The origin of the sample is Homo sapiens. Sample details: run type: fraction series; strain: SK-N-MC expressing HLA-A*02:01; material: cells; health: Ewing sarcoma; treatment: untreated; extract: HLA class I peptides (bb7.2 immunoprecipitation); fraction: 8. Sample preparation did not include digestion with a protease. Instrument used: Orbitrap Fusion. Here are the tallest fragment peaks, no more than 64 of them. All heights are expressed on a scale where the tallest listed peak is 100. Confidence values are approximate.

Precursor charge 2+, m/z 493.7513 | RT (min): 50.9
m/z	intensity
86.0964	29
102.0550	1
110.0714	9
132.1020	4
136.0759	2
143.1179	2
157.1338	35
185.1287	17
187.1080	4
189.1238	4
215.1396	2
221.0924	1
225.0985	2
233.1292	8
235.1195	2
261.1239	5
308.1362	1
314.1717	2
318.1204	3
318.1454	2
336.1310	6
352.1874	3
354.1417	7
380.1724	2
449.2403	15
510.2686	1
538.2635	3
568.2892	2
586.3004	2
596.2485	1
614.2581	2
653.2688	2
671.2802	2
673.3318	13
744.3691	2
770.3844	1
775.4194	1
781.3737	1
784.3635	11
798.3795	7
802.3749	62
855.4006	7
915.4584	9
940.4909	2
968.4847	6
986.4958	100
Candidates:
1. ALESHPYGL	0.99
PTMs: none
Calculated mass: 985.4869 Da
Cleavages seen: 8 of 8
Protein's organism: Homo sapiens
Observed mass: 985.488 Da
Matched peaks:
86.0964	29	L/I immonium
102.0550	1	E immonium
110.0714	9	H immonium
132.1020	4	y1
136.0759	2	Y immonium
143.1179	2	unassigned
157.1338	35	a2
185.1287	17	b2
187.1080	4	unassigned
189.1238	4	y2
215.1396	2	unassigned
221.0924	1	internal-YG
225.0985	2	internal-SH
233.1292	8	internal-PY-CO
235.1195	2	internal-HP
261.1239	5	internal-PY
308.1362	1	unassigned
314.1717	2	b3
318.1204	3	unassigned
318.1454	2	internal-PYG
336.1310	6	internal-ESH-H2O
352.1874	3	y3
354.1417	7	internal-ESH
380.1724	2	unassigned
449.2403	15	y4
510.2686	1	a5
538.2635	3	b5
568.2892	2	unassigned
586.3004	2	y5
596.2485	1	unassigned
614.2581	2	unassigned
653.2688	2	unassigned
671.2802	2	unassigned
673.3318	13	y6
744.3691	2	unassigned
770.3844	1	a7
775.4194	1	unassigned
781.3737	1	unassigned
784.3635	11	y7-H2O
798.3795	7	b7
802.3749	62	y7
855.4006	7	b8
915.4584	9	y8
940.4909	2	unassigned
968.4847	6	unassigned
986.4958	100	precursor